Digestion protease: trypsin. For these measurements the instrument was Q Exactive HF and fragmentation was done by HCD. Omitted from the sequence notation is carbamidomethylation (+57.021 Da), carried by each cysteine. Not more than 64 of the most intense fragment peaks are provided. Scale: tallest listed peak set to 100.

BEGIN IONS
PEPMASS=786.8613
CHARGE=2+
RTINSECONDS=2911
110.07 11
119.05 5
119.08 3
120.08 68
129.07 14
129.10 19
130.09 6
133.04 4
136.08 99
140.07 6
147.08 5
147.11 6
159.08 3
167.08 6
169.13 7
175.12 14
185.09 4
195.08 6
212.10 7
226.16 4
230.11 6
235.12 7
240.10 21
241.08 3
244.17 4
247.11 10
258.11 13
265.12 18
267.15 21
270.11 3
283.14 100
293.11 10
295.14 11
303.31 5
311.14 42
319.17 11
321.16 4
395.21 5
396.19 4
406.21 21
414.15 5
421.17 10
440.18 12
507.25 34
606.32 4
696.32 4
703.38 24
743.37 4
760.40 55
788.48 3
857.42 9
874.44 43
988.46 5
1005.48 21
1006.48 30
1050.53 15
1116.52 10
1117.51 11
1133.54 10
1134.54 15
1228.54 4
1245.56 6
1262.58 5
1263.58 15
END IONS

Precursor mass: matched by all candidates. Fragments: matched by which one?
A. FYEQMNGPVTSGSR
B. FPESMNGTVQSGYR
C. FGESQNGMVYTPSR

Selected: A, FYEQMNGPVTSGSR. Counting the matched b and y ions gives 13 for A, 2 for B and 2 for C.

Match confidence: 0.99
Peaks accounted for:
120.08 Imm-F
136.08 Imm-Y
175.12 y1
230.11 internal EQ-CO
240.10 internal EQ-H2O
258.11 internal EQ
265.12 internal YE-CO
283.14 a2
293.11 internal YE
311.14 b2
319.17 y3
406.21 y4
421.17 internal YEQ
440.18 b3
507.25 y5
606.32 y6
703.38 y7
743.37 y8-NH3
760.40 y8
857.42 y9-NH3
874.44 y9
988.46 y10-NH3
1005.48 y10
1116.52 y11-NH3
1117.51 y11-NH3 13C
1133.54 y11
1245.56 y12-NH3
1262.58 y12